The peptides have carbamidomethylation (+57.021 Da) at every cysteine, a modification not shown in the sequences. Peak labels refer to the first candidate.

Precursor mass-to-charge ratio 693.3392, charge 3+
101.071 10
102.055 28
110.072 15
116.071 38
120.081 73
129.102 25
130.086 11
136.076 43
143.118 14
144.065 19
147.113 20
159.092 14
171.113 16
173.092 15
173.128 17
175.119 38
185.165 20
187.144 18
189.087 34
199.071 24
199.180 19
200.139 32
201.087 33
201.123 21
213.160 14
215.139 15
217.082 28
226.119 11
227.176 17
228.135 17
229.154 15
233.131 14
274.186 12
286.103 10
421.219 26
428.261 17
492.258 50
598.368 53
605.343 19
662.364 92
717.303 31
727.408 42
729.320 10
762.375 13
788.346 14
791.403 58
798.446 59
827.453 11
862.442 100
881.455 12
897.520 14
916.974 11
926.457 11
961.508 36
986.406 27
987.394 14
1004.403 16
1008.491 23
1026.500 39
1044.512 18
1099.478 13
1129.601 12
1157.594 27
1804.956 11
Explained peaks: 102.055 -> immonium E, 175.119 -> y1, 189.087 -> a2, 199.071 -> b2-H2O, 217.082 -> b2, 274.186 -> y2, 286.103 -> b3-H2O, 421.219 -> y3, 428.261 -> y4-CH4SO, 492.258 -> y4, 598.368 -> y6-CH4SO, 605.343 -> y5, 662.364 -> y6, 717.303 -> b7, 727.408 -> y7-CH4SO, 788.346 -> b8, 791.403 -> y7, 798.446 -> y8-CH4SO, 862.442 -> y8, 961.508 -> y9, 986.406 -> b10-H2O, 987.394 -> b10-NH3, 1004.403 -> b10, 1099.478 -> b11-H2O
Match: DTSGENIAESLVAEGLAM[+15.9949]VR
Confidence: confident
Formula: C85H144N24O34S
Matched intensity: 52%
Bond coverage: 13 of 19
Protein match: Staphylococcal nuclease domain-containing protein 1 (snd1, Q7ZT42)
Order taken from the database: D1-T2, S3-I7, E9-S10

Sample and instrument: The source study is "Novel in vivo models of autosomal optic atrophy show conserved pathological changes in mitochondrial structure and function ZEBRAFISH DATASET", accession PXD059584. Source organism: Danio rerio. Recorded for this sample: material: larval heads. The digesting enzyme was trypsin. Analysis was carried out on Q Exactive. The software merged each recognised isotope cluster into one peak at charge 1.